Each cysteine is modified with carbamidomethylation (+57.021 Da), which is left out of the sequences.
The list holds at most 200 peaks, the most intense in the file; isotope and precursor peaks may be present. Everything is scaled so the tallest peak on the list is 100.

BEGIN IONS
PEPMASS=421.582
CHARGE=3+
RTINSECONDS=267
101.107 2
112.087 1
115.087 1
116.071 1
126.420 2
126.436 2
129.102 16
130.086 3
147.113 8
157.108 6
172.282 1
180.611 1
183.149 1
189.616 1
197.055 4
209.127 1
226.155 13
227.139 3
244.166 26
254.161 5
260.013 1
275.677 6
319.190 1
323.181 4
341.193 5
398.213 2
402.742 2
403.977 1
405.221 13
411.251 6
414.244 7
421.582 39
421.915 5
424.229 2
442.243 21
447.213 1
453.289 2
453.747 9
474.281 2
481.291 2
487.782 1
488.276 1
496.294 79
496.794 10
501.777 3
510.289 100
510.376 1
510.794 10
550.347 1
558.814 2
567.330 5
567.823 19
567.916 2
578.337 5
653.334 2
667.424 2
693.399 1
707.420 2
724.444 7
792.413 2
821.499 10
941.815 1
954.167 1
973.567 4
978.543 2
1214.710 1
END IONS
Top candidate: RPSTPGGRPIPK [very strong]
Modifications: none; Formula: C55H95N19O15; Calculated mass: 1261.7255 Da; Bond coverage: 10 of 11; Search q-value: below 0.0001; Taxon: Sordaria macrospora; Neutral mass: 1261.724 Da
Explained peaks:
b_10(2+) 510.289
y_10-H2O(2+) 496.294
p(3+) 421.582
y_2 244.166
b_4 442.243
y_1-H2O 129.102
b_8(2+) 405.221
y_2-H2O 226.155
y_10-H2O(2+) isotope 496.794
y_8 821.499
b_10(2+) isotope 510.794
b_9(2+) 453.747
y_1 147.113
y_7 724.444
a_4 414.244
y_8(2+) 411.251
b_3 341.193
p(3+) isotope 421.915
int(PGGRPI) 578.337
b_2 254.161
b_3-H2O 323.181
y_1-NH3 130.086
b_10-NH3(2+) 501.777
y_2-NH3 227.139
y_6 667.424
y_7-NH3 707.420
b_8-NH3 792.413
b_4-H2O 424.229
y_8-NH3(2+) 402.742
b_11(2+) 558.814
imm(K) 101.107
b_7 653.334
imm(R-NH3) 112.087

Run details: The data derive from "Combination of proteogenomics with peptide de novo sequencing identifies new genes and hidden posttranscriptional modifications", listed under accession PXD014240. Organism: Sordaria macrospora. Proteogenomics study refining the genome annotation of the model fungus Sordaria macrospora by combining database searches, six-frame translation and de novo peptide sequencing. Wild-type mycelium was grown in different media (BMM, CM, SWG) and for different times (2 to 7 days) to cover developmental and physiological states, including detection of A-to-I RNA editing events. Sample details: strain: R19027 (wild type); genotype: wild type; genome: PRJNA391581; material: mycelium; time: 7 days; medium: BMM liquid medium; method: trypsin digestion, pH 8. Proteolytic enzyme: trypsin.